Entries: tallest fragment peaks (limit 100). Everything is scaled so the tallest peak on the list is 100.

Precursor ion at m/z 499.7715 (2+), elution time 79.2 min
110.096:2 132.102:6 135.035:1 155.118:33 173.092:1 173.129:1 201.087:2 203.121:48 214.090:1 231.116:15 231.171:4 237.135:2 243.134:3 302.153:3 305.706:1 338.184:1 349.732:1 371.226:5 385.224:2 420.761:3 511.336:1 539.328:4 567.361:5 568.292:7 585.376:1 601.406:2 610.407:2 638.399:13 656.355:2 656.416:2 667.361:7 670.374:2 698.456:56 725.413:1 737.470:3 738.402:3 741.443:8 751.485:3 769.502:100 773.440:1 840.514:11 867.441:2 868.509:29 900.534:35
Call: HVTMVVAEL - strong
Modified residues: none
Chemical formula: C44H75N11O13S
Calculated monoisotopic mass: 997.5267 Da
Precursor error: +1.8 ppm
Backbone bonds with an ion: 6 of 8
Order not fixed by the main ion series: H1-V2, M4-V5
Peak labels:
mz,ion
568.292,b5
667.361,b6
132.102,y1
243.134,y2-H2O
738.402,b7
237.135,b2
867.441,b8
338.184,b3
Probably mixed in: VMAPRTVLL/2 at m/z 500.31, with b2 231.116, b3 302.153, y5 601.406, b6 656.355, y6 698.456, b8 868.509, y8 900.534

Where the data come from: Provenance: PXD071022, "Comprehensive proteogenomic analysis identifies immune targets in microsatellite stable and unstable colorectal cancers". The sample comes from Homo sapiens. The peptides under study were measured in the absence of a protease digestion step. Spectra were acquired on Orbitrap Ascend.